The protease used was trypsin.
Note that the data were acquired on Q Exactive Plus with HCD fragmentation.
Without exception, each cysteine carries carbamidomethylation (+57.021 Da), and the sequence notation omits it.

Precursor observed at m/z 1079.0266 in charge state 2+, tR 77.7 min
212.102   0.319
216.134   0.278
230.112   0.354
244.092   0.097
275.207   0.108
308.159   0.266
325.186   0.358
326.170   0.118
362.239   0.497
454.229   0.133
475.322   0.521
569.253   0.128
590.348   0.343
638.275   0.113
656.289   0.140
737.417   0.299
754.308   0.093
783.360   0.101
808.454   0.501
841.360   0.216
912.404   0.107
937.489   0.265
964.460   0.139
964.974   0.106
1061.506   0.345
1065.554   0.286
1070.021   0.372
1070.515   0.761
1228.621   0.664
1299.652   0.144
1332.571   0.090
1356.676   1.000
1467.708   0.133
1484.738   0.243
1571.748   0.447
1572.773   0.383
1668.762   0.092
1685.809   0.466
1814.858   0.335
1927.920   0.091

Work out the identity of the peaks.
b2-H2O = 212.10, internal SK = 216.13, b2 = 230.11, internal EN = 244.09, y2 = 275.21, b3-H2O = 325.19, b3-NH3 = 326.17, y3 = 362.24, b4-H2O = 454.23, y4 = 475.32, b5-NH3 = 569.25, y5 = 590.35, b6-NH3 = 656.29, y6 = 737.42, b7-H2O = 783.36, y7 = 808.45, b8-NH3 = 841.36, b9-NH3 = 912.40, y8 = 937.49, y17^2 = 964.46, y9 = 1065.55, precursor-H2O^2 = 1070.02, precursor-NH3^2 = 1070.52, y10 = 1228.62, y11 = 1299.65, b12-NH3 = 1332.57, y12 = 1356.68, y13-NH3 = 1467.71, y13 = 1484.74, y14 = 1571.75, y15-NH3 = 1668.76, y15 = 1685.81, y16 = 1814.86, y17 = 1927.92

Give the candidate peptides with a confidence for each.
#1 QTIENSQGAYQEAFDISKK [99%]

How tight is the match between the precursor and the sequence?
Calculated m/z: 1079.0266; error: 0.0 ppm.

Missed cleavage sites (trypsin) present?
1 altogether: after K18.